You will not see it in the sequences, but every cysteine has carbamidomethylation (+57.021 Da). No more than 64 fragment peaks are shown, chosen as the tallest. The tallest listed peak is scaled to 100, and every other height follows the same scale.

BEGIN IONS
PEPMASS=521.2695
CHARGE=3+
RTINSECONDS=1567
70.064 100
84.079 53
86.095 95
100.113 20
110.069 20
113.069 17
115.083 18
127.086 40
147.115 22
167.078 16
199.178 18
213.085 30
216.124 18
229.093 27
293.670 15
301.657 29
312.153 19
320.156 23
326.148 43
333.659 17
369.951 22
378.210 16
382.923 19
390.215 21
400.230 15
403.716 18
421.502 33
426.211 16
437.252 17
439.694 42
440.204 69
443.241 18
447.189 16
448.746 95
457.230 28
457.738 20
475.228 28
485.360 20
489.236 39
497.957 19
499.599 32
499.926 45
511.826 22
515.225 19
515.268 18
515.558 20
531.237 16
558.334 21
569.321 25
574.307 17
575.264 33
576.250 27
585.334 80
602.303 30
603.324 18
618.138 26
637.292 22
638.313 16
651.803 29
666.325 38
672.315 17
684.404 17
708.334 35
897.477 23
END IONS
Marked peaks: 147.115: y1 +K | 585.334: y6 | 684.404: y7 +V | 448.746: y9++ +PD | 666.325: b6 | 333.659: b6++ | 439.694: b8++ +PD | 489.236: b9++ +V | 651.803: b13++ | 708.334: b14++ +L | 515.268: precursor-H2O+++ | 229.093: internal-GGN | 312.153: internal-PDV | 326.148: internal-PGGN | 70.064: imm. P | 86.095: imm. L/I | 110.069: imm. H
Plausible peptides:
- AGRPM(ox)HPDVPGGNLK (confidence 90%)
Mods: oxidation on M5
Monoisotopic mass: 1560.7831 Da
Precursor error: +2.3 ppm
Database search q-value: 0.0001
Measured neutral mass: 1560.787 Da

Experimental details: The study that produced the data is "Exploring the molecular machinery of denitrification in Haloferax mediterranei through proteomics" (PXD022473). The sample under study is from Haloferax mediterranei ATCC 33500. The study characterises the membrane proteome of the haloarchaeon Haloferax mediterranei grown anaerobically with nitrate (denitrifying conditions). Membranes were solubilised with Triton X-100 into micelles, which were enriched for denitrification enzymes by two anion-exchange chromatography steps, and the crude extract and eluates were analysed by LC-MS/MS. Conditions of this sample: strain: R-4 (ATCC 33500); material: membrane fraction (detergent micelles); genotype: wild type; treatment: anaerobic with 50 mM nitrate (denitrifying); time: 6 days anaerobic incubation; medium: 20% salt water with 0.5% yeast extract; extract: Triton X-100 solubilised membrane proteins; method: reversed-phase peptide LC, positive ESI QTOF, Auto MS/MS. Digestion was done with trypsin. Precursors were fragmented using CID.